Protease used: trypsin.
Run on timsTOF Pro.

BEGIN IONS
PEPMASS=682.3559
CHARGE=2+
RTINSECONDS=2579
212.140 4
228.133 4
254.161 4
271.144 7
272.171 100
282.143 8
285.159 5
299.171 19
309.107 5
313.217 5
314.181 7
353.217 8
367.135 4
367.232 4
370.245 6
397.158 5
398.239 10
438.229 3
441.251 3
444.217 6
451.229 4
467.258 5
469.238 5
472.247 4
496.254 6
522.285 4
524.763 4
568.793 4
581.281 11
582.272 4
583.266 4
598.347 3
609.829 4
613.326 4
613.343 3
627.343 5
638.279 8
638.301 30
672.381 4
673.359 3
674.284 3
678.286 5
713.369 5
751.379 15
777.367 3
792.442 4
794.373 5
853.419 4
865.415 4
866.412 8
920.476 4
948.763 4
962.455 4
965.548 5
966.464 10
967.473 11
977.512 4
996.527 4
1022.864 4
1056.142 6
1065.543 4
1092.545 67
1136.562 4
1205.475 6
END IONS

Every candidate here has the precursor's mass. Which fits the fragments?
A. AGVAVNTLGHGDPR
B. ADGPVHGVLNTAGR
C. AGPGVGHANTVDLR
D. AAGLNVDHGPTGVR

A - AGVAVNTLGHGDPR.

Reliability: 99%
Peaks accounted for: 228.133 [b3+]; 254.161 [y2-H2O+]; 272.171 [y2+]; 299.171 [b4+]; 367.135 [int. GHGD]; 370.245 [a5+]; 398.239 [b5+]; 444.217 [y4+]; 524.763 [y10-NH3++]; 568.793 [y11++]; 581.281 [y5+]; 613.326 [b7+]; 638.301 [y6+]; 673.359 [precursor-H2O++]; 751.379 [y7+]; 966.464 [y9+]; 967.473 [y9+ isotope]; 977.512 [b11+]; 1065.543 [y10+]; 1092.545 [b12+]; 1136.562 [y11+]